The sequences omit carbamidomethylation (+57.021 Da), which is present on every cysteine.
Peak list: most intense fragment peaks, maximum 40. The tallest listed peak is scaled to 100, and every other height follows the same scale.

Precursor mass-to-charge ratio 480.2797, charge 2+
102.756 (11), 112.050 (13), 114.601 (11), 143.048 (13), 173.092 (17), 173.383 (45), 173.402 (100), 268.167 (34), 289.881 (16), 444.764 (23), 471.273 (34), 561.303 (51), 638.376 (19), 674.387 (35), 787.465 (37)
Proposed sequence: ATLIKEER (high, 99%)
Chemical formula: C41H74N12O14; Calculated monoisotopic mass: 958.5447 Da; Mass error: +0.1 ppm; Measured neutral mass: 958.545 Da; Stretches of unproven order: K5-R8
Ion assignments: 173.09 b2, 268.17 b3-H2O, 444.76 y7++, 471.27 precursor-H2O++, 561.30 y4, 674.39 y5, 787.47 y6

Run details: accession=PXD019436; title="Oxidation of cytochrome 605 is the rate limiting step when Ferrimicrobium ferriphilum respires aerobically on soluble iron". Derived from Ferrimicrobium acidiphilum DSM 19497. Experimental condition: run type: fraction series; strain: DSM 19497; material: cells; fraction: basic reverse phase fraction 02. Digestion: trypsin. Instrument: Orbitrap Fusion, HCD.